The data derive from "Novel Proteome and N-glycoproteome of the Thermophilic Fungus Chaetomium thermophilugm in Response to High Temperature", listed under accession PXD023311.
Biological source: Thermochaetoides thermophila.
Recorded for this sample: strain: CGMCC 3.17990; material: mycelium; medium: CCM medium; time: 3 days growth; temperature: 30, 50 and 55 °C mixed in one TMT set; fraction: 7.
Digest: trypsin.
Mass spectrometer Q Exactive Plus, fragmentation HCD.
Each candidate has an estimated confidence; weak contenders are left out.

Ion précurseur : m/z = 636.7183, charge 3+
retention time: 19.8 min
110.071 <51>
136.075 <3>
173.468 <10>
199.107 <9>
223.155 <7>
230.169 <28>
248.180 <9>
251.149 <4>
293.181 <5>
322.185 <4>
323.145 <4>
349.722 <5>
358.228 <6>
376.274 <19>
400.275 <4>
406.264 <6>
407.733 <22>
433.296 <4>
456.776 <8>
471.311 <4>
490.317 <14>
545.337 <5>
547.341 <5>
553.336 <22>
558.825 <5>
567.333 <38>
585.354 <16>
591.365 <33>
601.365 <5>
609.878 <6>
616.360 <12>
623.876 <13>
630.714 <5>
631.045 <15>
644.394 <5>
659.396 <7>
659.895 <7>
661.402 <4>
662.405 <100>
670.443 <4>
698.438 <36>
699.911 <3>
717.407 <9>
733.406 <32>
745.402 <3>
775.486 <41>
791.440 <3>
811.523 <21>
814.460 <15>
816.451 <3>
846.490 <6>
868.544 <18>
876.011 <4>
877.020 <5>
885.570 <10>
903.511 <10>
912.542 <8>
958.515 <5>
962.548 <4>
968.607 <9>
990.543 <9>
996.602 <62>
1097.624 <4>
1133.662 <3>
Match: (tmt)-QINLIGQHIATNK(tmt)
Chance of being right: 99%
Other candidates: none
Elemental formula: C79[13C]8H148N22[15N]2O23 | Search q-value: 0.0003 | Species: Chaetomium thermophilum | Residues whose order the peaks leave open: none
Identified fragments: 376.274 y1+; 490.317 y2+; 591.365 y3+; 662.405 y4+; 775.486 y5+; 912.542 y6+; 456.776 y6++; 1097.624 y8+; 358.228 b1+; 471.311 b2+; 585.354 b3+; 698.438 b4+; 811.523 b5+; 868.544 b6+; 996.602 b7+; 1133.662 b8+; 567.333 b8++; 623.876 b9++; 659.396 b10++; 644.394 y4-H2O+; 558.825 b8-NH3++; 670.443 a4+; 968.607 a7+; 630.714 p-H2O+++; 631.045 p-NH3+++; 223.155 internal HI-CO; 251.149 internal HI; 322.185 internal HIA; 323.145 internal GQH; 110.071 imm. H; 230.169 intact tag; 659.895 b10++ M+1